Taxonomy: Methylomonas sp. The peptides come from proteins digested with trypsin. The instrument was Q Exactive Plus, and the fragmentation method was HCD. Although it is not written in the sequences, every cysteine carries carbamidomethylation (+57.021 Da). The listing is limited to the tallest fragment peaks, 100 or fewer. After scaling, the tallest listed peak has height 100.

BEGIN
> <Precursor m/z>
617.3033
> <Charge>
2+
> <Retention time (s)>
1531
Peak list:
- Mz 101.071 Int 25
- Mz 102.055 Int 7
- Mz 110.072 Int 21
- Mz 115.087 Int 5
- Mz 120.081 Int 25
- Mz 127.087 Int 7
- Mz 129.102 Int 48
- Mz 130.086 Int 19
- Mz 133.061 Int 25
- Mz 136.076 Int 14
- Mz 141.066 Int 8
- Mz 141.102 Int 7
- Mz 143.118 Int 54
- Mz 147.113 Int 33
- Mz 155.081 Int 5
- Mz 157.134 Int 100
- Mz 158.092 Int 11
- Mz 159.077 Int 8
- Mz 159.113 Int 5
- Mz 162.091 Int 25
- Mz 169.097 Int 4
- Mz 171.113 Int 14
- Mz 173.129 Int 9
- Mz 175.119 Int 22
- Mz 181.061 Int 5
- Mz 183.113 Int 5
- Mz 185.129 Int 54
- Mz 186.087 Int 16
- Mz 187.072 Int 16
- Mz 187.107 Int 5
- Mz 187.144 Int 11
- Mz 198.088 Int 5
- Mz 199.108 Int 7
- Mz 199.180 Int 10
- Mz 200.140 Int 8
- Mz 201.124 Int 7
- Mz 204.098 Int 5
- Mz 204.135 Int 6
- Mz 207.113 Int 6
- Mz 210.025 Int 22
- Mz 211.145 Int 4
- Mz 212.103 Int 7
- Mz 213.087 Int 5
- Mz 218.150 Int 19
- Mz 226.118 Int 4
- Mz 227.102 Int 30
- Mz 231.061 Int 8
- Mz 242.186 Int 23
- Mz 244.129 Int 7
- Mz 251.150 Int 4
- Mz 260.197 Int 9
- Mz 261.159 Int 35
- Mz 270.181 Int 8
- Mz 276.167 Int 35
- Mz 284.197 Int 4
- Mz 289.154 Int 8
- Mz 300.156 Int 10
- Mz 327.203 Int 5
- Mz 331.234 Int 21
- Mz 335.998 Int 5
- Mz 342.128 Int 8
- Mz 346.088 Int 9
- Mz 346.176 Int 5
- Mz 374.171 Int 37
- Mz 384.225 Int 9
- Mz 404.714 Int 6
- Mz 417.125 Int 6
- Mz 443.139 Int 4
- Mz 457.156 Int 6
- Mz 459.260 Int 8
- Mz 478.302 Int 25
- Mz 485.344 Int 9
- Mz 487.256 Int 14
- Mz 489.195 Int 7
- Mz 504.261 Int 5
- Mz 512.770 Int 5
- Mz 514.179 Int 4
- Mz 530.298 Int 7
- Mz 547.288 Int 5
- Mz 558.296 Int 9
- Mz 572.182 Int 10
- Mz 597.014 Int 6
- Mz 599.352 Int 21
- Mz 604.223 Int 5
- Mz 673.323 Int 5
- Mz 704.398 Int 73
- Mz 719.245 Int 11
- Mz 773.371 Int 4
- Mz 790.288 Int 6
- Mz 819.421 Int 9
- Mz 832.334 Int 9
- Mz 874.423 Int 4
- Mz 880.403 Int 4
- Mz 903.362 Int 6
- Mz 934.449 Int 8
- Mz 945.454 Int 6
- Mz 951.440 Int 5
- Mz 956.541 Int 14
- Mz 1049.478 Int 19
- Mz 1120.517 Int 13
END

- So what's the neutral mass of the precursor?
  A neutral mass of 1232.592 Da follows from (m/z − 1.00728) × 2.

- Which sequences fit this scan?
  1. LADDDPEFLAK, confident

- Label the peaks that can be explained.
  147.113 = y1, 218.150 = y2, 331.234 = y3, 478.302 = y4, 704.398 = y6, 819.421 = y7, 934.449 = y8, 1049.478 = y9, 1120.517 = y10, 185.129 = b2, 300.156 = b3, 129.102 = y1-H2O, 130.086 = y1-NH3, 200.140 = y2-H2O, 201.124 = y2-NH3, 157.134 = a2, 342.128 = int(DPE), 346.088 = int(DDD), 374.171 = int(PEF), 417.125 = int(ADDD), 443.139 = int(DDDP), 457.156 = int(DDPE), 487.256 = int(PEFL), 489.195 = int(DPEF), 558.296 = int(PEFLA), 102.055 = imm E, 120.081 = imm F

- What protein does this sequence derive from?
  2-oxoglutarate dehydrogenase (A1356_13415, A0A291IP89, Methylomonas koyamae), residues 223 to 233 (other genes whose proteins hold it: 1).

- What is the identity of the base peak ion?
  The ion a2 gives the peak at m/z 157.134; it corresponds to the first 2 residues (LA), charge 1+, minus CO.

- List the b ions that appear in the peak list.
  b2 and b3.